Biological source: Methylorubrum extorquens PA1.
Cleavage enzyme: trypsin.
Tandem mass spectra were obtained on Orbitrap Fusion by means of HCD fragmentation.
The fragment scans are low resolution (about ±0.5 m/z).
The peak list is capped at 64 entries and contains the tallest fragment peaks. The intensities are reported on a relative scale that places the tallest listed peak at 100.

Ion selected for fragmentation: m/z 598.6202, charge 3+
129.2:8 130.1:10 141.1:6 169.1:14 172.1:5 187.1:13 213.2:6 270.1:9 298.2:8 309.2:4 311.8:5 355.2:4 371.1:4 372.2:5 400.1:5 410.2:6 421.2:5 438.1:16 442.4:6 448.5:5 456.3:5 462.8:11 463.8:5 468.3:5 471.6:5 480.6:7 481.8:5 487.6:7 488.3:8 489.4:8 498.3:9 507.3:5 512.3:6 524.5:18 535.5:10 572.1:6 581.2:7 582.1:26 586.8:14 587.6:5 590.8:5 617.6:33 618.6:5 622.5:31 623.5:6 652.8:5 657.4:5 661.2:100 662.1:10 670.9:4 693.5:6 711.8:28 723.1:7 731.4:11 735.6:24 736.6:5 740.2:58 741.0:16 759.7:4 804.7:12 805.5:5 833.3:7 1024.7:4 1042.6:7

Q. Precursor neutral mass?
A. The expression (m/z − 1.00728) × 3 evaluates to 1792.839 Da.

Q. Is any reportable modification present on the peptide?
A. Yes, as follows: carbamidomethylation on C15.

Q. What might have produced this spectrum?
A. EGEGTSADRGVLSSC(cam)LR
Certainty: 99%

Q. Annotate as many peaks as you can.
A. b2-H2O 169.1 | b2 187.1 | b4-H2O 355.2 | y3 448.5 | b5-H2O 456.3 | y9 2+ 524.5 | y4 535.5 | y10 2+ 582.1 | b12 2+ 586.8 | y11 2+ 617.6 | y5 622.5 | y5 isotope 623.5 | y12 2+ 661.2 | y13 2+ 711.8 | y6 735.6 | y6 isotope 736.6 | y14 2+ 740.2 | y15 2+ 804.7 | y16 2+ 833.3

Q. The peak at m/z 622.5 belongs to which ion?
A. At m/z 622.5: y5, corresponding to the last 5 residues (SSCLR), charge 1+.

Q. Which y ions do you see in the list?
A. y3, y4, y5, y6, y9, y10, y11, y12, y13, y14, y15 and y16.

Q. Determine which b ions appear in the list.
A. b2 and b12.

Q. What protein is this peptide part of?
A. Beta-ketoacyl-[acyl-carrier-protein] synthase III (fabH, A0A1S1P7V4), residues 174 to 190.